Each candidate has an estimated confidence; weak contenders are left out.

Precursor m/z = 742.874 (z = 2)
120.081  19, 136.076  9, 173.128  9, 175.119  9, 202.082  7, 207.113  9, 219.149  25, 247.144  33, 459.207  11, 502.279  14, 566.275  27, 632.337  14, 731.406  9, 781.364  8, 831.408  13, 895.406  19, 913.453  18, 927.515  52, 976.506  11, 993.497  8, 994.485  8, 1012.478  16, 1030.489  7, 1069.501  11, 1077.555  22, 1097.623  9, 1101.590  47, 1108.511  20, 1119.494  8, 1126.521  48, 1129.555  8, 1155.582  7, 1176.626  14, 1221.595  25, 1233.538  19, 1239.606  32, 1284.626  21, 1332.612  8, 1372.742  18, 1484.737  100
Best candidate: TVEEIFKDYNAR
Confidence: very strong
Calculated monoisotopic mass: 1483.7307 Da
Cleavages seen: 5 of 11
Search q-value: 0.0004
Peak annotations:
120.08: F immonium
136.08: Y immonium
173.13: a2
175.12: y1
459.21: b4
913.45: y7
1108.51: b9-NH3
1155.58: y9
1284.63: y10
1484.74: precursor

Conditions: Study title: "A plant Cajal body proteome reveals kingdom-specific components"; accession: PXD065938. In terms of species, the sample is from Nicotiana benthamiana. Recorded for this sample: material: leaf nuclear fractions and isolated Cajal bodies; extract: fluorescence-activated sorted nuclei and particles, crosslink reversed; method: label-free, Orbitrap Exploris 480, top20 HCD; pooled peak list. The peptides result from digestion with trypsin. The peak lists were processed by MaxQuant, which moves fragments of known charge to their 1+ m/z.